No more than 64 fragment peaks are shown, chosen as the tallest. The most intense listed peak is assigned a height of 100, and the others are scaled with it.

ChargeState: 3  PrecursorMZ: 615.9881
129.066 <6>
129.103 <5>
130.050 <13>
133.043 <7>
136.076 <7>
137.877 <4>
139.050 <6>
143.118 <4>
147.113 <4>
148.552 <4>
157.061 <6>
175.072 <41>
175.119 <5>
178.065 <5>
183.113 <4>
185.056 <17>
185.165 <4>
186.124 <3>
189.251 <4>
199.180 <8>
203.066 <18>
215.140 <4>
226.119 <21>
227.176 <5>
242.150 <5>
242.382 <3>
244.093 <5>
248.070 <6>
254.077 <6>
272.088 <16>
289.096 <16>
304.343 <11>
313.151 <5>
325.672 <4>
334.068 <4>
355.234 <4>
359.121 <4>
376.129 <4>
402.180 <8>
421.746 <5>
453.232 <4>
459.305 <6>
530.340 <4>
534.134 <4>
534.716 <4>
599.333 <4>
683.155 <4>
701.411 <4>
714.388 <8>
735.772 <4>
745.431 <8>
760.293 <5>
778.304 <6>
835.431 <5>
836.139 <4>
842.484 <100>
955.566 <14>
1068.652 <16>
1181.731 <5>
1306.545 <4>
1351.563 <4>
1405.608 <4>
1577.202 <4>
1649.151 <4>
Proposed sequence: DSSSC(+57.02)QIIIPQSAVGRK - near certain
Modified residues: carbamidomethylation on C5; Calculated mass: 1844.9414 Da; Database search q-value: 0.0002; Residues the ladder does not order: D1-S2, S3-Q6, Q11-S12, V14-R16
Peaks accounted for:
129.103: y1-H2O
133.043: immonium C(cam)
147.113: y1
175.072: a2
185.056: b2-H2O
199.180: int II-CO
203.066: b2
226.119: int PQ
227.176: int II
242.150: int QI
248.070: int SC(+57.02)
272.088: b3-H2O
289.096: int C(+57.02)Q
313.151: int PQS
355.234: int QII
359.121: b4-H2O
376.129: int SC(+57.02)Q
402.180: int C(+57.02)QI
421.746: y8(2+)
459.305: y4
530.340: y5
745.431: y7
760.293: b7-H2O
778.304: b7
842.484: y8
955.566: y9
1068.652: y10
1181.731: y11

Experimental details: Proteins were subjected to digestion with trypsin. Acquisition was done on Q Exactive.